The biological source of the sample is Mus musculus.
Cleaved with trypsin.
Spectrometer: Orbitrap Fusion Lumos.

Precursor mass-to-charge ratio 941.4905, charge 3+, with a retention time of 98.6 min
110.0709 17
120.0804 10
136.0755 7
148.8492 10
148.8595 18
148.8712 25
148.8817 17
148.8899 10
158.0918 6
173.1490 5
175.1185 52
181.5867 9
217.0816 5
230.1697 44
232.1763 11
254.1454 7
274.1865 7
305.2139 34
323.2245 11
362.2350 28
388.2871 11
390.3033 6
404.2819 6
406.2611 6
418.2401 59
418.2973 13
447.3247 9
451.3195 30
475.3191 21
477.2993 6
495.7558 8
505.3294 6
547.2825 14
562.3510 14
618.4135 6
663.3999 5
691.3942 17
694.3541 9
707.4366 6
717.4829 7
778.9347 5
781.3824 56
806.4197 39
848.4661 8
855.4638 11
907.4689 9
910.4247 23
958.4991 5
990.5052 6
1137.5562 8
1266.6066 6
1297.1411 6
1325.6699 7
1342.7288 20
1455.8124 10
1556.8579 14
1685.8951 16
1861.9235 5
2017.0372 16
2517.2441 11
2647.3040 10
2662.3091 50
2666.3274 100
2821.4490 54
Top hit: [TMTpro]-GLSEDTTEETLK[TMTpro]ESFEGSVR
Certainty: very high, 99%
Mods: a TMTpro tag on the N-terminus and a TMTpro tag on K12
Theoretical neutral mass: 2821.4478 Da
Share of listed intensity explained: 48%
Cleavages seen: 17 of 19
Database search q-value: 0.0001
Species: Mus musculus
Observed mass: 2821.450 Da
Order not fixed by the main ion series: T7-E8, G17-S18
Labelled peaks:
110.0709 17 ?
120.0804 10 imm. F
136.0755 7 ?
148.8492 10 ?
148.8595 18 ?
148.8712 25 ?
148.8817 17 ?
148.8899 10 ?
158.0918 6 y1-NH3
173.1490 5 ?
175.1185 52 y1
181.5867 9 ?
217.0816 5 SE internal
230.1697 44 ?
232.1763 11 ?
254.1454 7 ?
274.1865 7 y2
305.2139 34 intact tag
323.2245 11 ?
362.2350 28 b1
388.2871 11 ?
390.3033 6 ?
404.2819 6 ?
406.2611 6 ?
418.2401 59 y4
418.2973 13 ?
447.3247 9 a2
451.3195 30 ?
475.3191 21 b2
477.2993 6 ?
495.7558 8 ?
505.3294 6 ?
547.2825 14 y5
562.3510 14 b3
618.4135 6 ?
663.3999 5 a4
691.3942 17 b4
694.3541 9 y6
707.4366 6 ?
717.4829 7 ?
778.9347 5 y11(2+)
781.3824 56 y7
806.4197 39 b5
848.4661 8 ?
855.4638 11 ?
907.4689 9 b6
910.4247 23 y8
958.4991 5 y14(2+)
990.5052 6 b7-H2O
1137.5562 8 b8
1266.6066 6 b9
1297.1411 6 ?
1325.6699 7 ?
1342.7288 20 y9
1455.8124 10 y10
1556.8579 14 y11
1685.8951 16 y12
1861.9235 5 ?
2017.0372 16 y15
2517.2441 11 ?
2647.3040 10 ?
2662.3091 50 ?
2666.3274 100 ?
2821.4490 54 ?